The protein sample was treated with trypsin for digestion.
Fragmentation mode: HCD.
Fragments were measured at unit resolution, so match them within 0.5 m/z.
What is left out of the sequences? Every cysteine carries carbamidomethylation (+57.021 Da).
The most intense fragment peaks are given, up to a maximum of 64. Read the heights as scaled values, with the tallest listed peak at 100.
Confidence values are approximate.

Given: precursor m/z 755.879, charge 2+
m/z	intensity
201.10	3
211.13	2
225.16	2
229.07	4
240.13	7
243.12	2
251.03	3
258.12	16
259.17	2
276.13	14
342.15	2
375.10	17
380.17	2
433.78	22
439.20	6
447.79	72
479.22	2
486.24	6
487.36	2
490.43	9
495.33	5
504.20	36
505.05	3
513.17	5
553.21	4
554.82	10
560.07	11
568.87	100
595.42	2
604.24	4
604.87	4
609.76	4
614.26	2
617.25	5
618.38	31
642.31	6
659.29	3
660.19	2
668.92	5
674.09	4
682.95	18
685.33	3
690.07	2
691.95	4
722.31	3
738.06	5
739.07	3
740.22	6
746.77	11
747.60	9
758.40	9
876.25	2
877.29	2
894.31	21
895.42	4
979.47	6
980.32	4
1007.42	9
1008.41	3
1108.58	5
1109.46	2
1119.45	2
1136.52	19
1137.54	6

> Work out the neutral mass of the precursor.
That works out to 1509.743 Da: (m/z − 1.00728) × 2.

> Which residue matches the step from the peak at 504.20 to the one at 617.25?
The gap equals 113.05 and corresponds to leucine or isoleucine (L/I), which has a residue mass of 113.08.

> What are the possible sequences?
RLNEEDHLEVEK, 99%

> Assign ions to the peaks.
258.12 y2-H2O, 276.13 y2, 375.10 y3, 447.79 b7^2+, 486.24 y4-H2O, 487.36 y4-H2O 13C, 504.20 y4, 505.05 y4 13C, 513.17 b4, 568.87 b9^2+, 614.26 a5, 617.25 y5, 618.38 b10^2+, 642.31 b5, 682.95 b11^2+, 740.22 b6-NH3, 746.77 prec-H2O^2+, 876.25 b7-H2O, 877.29 b7-NH3, 894.31 b7, 895.42 b7 13C, 979.47 a8, 1007.42 b8, 1008.41 b8 13C, 1119.45 b9-NH3, 1136.52 b9, 1137.54 b9 13C

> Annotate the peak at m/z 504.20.
Peak at m/z 504.20, assigned y4: the last 4 residues (EVEK), charge 1+.